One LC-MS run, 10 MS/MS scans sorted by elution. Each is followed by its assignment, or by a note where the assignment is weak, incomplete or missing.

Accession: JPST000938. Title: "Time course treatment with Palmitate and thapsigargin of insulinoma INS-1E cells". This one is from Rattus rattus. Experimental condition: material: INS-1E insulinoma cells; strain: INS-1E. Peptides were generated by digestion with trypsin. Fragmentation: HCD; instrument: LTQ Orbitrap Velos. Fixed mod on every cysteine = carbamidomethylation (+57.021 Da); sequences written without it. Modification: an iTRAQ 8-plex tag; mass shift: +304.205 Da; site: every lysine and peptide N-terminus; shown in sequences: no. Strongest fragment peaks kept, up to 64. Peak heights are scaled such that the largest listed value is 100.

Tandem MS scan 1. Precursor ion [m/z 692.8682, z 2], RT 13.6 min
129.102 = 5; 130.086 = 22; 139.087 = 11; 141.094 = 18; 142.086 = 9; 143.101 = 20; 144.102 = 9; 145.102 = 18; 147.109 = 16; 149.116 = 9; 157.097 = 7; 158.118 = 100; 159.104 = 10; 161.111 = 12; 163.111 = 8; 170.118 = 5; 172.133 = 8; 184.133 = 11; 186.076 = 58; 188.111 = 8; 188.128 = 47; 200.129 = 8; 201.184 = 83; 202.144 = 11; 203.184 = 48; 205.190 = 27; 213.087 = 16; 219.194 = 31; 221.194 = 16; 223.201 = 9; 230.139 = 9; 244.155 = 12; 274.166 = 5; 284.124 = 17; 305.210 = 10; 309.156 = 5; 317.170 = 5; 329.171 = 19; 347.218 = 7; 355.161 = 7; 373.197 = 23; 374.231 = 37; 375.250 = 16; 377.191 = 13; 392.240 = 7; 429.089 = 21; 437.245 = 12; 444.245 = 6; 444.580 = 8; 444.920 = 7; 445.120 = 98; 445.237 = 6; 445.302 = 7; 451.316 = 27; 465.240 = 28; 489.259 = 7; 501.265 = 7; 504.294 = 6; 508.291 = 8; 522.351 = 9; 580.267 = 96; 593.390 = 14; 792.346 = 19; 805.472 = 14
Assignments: y1 at 451.316; y2 at 522.351; y3 at 593.390; y5 at 805.472; b1 at 465.240; b2 at 580.267; b4 at 792.346; a1 at 437.245; whole tag at 305.210
Candidate peptides:
1. CDPDAAK (99%)

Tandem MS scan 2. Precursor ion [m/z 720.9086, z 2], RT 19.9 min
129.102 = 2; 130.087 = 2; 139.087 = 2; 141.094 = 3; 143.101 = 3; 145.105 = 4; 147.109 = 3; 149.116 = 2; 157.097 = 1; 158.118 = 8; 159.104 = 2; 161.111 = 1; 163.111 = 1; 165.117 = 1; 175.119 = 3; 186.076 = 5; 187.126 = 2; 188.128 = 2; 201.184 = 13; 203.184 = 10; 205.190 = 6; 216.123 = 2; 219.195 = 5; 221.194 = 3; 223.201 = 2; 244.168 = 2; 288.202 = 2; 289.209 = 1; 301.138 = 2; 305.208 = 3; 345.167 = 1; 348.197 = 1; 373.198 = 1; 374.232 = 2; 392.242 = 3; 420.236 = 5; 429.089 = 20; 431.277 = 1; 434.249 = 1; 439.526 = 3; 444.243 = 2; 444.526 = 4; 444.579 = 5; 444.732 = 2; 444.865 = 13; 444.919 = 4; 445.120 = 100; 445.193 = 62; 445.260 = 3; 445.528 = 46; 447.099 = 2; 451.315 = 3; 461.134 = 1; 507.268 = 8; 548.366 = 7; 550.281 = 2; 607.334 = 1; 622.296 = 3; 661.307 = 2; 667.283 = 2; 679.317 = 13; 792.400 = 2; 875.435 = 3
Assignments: y1 at 175.119; y4 at 548.366; b1 at 420.236; b4 at 792.400; b5-H2O at 875.435; a1 at 392.242; whole tag at 305.208
Candidate peptides:
1. DQPFTILFR (90%)

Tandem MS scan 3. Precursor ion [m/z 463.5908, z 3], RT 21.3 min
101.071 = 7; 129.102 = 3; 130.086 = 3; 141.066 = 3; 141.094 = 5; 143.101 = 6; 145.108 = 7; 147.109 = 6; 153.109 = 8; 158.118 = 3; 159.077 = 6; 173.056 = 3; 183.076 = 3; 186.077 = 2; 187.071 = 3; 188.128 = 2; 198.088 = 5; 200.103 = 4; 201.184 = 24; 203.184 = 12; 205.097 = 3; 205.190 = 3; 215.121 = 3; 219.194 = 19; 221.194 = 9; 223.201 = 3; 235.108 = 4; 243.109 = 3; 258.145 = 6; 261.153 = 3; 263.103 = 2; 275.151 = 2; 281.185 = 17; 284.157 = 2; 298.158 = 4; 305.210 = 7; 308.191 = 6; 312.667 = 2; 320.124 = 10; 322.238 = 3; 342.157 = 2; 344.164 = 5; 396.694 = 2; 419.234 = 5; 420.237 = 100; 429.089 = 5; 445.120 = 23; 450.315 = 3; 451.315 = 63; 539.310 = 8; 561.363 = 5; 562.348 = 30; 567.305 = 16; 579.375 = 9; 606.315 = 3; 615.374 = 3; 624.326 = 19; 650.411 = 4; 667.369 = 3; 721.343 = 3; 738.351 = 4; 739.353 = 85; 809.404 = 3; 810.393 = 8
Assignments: none made
Candidate peptides: no reliable match

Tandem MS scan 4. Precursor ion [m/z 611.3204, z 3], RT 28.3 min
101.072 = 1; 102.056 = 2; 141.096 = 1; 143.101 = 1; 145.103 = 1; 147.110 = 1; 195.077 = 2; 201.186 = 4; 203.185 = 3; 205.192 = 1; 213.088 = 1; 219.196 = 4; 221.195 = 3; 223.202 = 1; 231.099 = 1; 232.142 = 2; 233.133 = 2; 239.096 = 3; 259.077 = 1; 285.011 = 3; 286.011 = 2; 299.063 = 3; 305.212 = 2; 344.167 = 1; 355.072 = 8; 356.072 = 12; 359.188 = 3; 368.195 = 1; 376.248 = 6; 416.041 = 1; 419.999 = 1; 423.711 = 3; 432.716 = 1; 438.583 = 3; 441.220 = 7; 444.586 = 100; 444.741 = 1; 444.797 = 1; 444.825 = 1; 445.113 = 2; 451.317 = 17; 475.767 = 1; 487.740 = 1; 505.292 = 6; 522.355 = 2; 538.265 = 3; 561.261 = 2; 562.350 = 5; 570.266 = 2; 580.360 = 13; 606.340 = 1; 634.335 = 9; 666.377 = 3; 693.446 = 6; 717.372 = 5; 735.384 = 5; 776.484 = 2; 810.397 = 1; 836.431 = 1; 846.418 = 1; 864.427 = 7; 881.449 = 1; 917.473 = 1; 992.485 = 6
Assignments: y1 at 451.317; y2 at 580.360; y3 at 693.446; b1 at 376.248; b2 at 505.292; b3 at 634.335; b4 at 735.384; b5 at 864.427; b6 at 992.485; y2-H2O at 562.350; y4-CH4SO at 776.484; y5-H2O 2+ at 475.767; b4-H2O at 717.372; b5-H2O at 846.418; a3 at 606.340; a5 at 836.431; imm Q at 101.072; imm E at 102.056; whole tag at 305.212
Candidate peptides:
1. AEETEQM[+15.9949]IEK (98%)

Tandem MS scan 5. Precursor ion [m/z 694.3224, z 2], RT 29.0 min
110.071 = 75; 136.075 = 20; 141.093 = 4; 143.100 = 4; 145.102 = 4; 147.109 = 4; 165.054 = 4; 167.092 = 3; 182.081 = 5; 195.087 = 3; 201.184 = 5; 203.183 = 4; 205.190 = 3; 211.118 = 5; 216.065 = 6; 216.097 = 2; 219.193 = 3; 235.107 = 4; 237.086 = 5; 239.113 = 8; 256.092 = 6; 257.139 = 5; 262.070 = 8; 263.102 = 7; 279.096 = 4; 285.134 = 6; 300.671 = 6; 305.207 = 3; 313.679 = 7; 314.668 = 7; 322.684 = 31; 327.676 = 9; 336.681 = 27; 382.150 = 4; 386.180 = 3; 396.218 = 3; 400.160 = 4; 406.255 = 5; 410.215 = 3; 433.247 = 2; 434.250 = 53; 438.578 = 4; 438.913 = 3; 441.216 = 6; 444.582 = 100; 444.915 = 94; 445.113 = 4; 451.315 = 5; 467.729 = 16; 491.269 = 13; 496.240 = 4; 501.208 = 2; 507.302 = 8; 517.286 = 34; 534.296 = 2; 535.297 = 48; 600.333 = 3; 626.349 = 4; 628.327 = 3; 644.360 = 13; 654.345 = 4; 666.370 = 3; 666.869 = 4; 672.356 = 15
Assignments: none made
Candidate peptides: no reliable match

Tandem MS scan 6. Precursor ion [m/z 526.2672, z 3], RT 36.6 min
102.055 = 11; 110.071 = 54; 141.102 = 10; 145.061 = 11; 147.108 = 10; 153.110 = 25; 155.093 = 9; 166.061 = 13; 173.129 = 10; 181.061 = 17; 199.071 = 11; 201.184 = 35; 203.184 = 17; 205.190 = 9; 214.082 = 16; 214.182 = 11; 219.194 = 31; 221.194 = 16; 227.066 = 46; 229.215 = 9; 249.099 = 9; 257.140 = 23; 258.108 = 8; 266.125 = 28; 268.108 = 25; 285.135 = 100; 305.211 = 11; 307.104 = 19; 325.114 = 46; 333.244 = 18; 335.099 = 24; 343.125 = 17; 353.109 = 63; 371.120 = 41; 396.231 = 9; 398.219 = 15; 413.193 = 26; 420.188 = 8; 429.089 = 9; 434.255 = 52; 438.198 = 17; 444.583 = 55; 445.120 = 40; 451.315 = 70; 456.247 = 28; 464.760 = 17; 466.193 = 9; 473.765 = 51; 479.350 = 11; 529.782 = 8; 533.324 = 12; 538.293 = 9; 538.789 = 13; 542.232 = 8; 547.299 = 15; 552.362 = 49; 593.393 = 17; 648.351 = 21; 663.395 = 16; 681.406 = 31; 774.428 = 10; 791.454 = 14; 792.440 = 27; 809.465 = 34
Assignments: none made
Candidate peptides: none found

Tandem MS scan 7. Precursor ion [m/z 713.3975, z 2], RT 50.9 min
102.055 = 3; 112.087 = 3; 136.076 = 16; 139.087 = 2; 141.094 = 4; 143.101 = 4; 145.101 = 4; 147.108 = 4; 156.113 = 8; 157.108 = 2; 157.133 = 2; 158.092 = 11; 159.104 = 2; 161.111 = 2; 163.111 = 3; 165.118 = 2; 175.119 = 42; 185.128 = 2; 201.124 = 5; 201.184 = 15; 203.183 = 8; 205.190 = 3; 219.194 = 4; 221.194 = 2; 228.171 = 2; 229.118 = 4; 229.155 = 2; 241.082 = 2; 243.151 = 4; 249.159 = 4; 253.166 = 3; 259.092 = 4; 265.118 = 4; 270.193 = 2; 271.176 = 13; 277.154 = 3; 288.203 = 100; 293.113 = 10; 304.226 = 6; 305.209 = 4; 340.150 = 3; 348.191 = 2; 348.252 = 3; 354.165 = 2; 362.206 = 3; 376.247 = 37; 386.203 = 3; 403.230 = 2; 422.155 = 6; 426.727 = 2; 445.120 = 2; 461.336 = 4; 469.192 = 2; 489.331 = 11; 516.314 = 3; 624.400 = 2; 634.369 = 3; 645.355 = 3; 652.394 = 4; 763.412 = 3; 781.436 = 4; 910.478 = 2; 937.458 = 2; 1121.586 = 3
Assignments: y1 at 175.119; y2 at 288.203; y3 at 403.230; y4 at 516.314; y5 at 645.355; y7 at 937.458; b1 at 376.247; b2 at 489.331; b3 at 652.394; b4 at 781.436; b5 at 910.478; y1-H2O at 157.108; y1-NH3 at 158.092; y2-H2O at 270.193; y2-NH3 at 271.176; y3-NH3 at 386.203; a1 at 348.252; a2 at 461.336; a3 at 624.400; int(LD-CO) at 201.124; int(LD) at 229.118; int(EE-H2O) at 241.082; int(LY-CO) at 249.159; int(EE) at 259.092; int(YE-CO) at 265.118; int(LY) at 277.154; int(YE) at 293.113; int(YEE) at 422.155; imm E at 102.055; imm R-NH3 at 112.087; imm Y at 136.076; whole tag at 305.209
Candidate peptides:
1. ALYEELDLR (99%)

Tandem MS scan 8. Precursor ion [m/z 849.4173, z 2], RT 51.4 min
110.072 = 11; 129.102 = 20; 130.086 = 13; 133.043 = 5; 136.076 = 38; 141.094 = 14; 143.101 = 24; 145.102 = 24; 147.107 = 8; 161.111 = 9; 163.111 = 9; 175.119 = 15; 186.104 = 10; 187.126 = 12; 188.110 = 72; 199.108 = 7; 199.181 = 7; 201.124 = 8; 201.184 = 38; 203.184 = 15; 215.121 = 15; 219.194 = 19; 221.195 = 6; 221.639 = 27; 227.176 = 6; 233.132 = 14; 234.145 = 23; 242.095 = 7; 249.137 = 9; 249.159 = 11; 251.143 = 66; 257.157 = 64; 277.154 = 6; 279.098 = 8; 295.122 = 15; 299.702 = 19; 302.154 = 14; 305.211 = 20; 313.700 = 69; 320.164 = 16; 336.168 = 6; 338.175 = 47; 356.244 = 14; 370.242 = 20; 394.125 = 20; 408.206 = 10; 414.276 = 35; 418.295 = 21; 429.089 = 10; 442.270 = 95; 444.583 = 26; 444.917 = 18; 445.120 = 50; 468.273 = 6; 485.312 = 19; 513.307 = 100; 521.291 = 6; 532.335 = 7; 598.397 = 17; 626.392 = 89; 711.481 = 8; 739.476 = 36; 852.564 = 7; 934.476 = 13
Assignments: none made
Candidate peptides: not identified

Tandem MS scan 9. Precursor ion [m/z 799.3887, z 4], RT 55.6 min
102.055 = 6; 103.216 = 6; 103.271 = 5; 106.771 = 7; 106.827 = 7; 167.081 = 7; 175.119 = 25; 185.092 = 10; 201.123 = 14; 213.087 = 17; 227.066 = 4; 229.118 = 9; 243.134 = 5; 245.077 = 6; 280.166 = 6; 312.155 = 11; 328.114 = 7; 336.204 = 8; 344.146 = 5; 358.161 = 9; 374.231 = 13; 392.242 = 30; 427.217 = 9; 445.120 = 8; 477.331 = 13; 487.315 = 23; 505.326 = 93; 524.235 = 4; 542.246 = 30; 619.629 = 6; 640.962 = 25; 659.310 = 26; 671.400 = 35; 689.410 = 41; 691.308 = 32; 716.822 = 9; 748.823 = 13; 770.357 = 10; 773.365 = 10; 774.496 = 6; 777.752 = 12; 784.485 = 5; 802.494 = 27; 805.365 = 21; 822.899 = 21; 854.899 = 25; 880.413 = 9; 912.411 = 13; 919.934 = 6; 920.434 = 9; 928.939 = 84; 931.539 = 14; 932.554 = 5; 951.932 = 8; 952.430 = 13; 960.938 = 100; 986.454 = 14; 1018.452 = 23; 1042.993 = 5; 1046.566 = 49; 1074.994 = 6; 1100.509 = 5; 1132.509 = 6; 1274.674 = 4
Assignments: y1 at 175.119; y11 2+ at 691.308; y12 2+ at 748.823; y13 2+ at 805.365; y14 2+ at 854.899; y15 2+ at 912.411; y16 2+ at 960.938; y16 3+ at 640.962; y17 2+ at 1018.452; y18 2+ at 1074.994; y19 2+ at 1132.509; b1 at 392.242; b2 at 505.326; b4 at 689.410; b5 at 802.494; b6 at 931.539; b7 at 1046.566; b9 at 1274.674; y11-CH4SO 2+ at 659.310; y12-CH4SO 2+ at 716.822; y13-CH4SO 2+ at 773.365; y14-CH4SO 2+ at 822.899; y15-CH4SO 2+ at 880.413; y16-CH4SO 2+ at 928.939; y16-H2O 2+ at 951.932; y16-NH3 2+ at 952.430; y17-CH4SO 2+ at 986.454; y18-CH4SO 2+ at 1042.993; y19-CH4SO 2+ at 1100.509; b2-H2O at 487.315; b4-H2O at 671.400; b5-H2O at 784.485; a2 at 477.331; a5 at 774.496; int(PS-H2O) at 167.081; int(PS) at 185.092; int(SL) at 201.123; int(DP) at 213.087; int(ED-H2O) at 227.066; int(DI) at 229.118; int(LE) at 243.134; int(ED) at 245.077; int(PDV) at 312.155; int(DPD) at 328.114; int(DID) at 344.146; int(LED) at 358.161; int(PSLE) at 427.217; int(PSLED) at 542.246; imm E at 102.055; b6 13C at 932.554
Candidate peptides:
1. SLPSLEDIDPDVLDSM[+15.9949]HSLGCFRDR (99%)

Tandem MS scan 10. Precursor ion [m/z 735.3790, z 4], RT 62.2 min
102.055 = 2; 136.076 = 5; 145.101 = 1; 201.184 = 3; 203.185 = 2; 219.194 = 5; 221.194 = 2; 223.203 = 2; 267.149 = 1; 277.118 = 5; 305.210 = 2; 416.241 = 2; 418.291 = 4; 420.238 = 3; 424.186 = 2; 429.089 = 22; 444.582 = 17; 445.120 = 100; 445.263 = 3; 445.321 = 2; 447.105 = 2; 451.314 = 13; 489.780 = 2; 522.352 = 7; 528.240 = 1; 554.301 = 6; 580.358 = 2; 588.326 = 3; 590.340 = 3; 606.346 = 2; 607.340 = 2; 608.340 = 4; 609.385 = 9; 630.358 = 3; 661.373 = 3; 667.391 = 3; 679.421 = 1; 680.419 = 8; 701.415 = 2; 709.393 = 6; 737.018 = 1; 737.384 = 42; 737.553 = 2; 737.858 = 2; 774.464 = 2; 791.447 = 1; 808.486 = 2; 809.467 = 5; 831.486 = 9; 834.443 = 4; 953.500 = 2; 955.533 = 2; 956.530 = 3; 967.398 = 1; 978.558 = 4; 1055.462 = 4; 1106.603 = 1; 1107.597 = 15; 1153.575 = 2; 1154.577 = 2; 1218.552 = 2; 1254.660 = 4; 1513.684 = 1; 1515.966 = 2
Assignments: none made
Candidate peptides: none found